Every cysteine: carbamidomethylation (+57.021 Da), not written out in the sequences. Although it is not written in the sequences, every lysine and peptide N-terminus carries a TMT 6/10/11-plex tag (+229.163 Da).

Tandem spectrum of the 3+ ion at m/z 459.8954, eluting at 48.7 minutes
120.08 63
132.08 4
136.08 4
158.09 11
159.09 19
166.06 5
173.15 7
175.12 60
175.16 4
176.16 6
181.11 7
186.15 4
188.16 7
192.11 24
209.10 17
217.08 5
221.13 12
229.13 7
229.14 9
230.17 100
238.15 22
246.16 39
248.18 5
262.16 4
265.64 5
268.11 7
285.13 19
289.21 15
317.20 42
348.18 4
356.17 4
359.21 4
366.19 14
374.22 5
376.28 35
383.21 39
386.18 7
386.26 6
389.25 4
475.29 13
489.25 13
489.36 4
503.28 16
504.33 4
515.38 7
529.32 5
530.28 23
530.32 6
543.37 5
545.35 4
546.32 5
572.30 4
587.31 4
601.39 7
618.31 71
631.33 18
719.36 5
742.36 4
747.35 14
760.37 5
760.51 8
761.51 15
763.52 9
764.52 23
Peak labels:
175.12  y1
246.16  y2
383.21  y3
192.11  y3^2
530.28  y4
265.64  y4^2
631.33  y5
760.37  y6
317.20  b1
503.28  b2
618.31  b3
747.35  b4
158.09  y1-NH3
229.13  y2-NH3
366.19  y3-NH3
742.36  y6-H2O
289.21  a1
475.29  a2
719.36  a4
181.11  HA-CO internal
209.10  HA internal
285.13  FH internal
356.17  FHA internal
386.18  TFH internal
120.08  immonium F
159.09  immonium W
230.17  cleaved tag
Candidates, best first:
- SWN(+0.98)ETFHAR, 99%
Modified residues: deamidation on N3
Molecular formula: C59[13C]4H89N16[15N]O18
Monoisotopic mass: 1376.6676 Da
Precursor mass error: -2.3 ppm
Explained intensity: 70%
Backbone bonds with an ion: 8 of 8
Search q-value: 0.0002
Source protein: ATP synthase peripheral stalk subunit d, mitochondrial (Atp5pd, Q9DCX2)
Protein's organism: Mus musculus
Precursor neutral mass: 1376.664 Da
Residues whose order the peaks leave open: none

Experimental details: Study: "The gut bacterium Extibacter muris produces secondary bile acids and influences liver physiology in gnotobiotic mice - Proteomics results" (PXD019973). The sample was sourced from Mus musculus. Sample conditions: material: liver. The peptides come from proteins digested with trypsin. Measured on Q Exactive HF.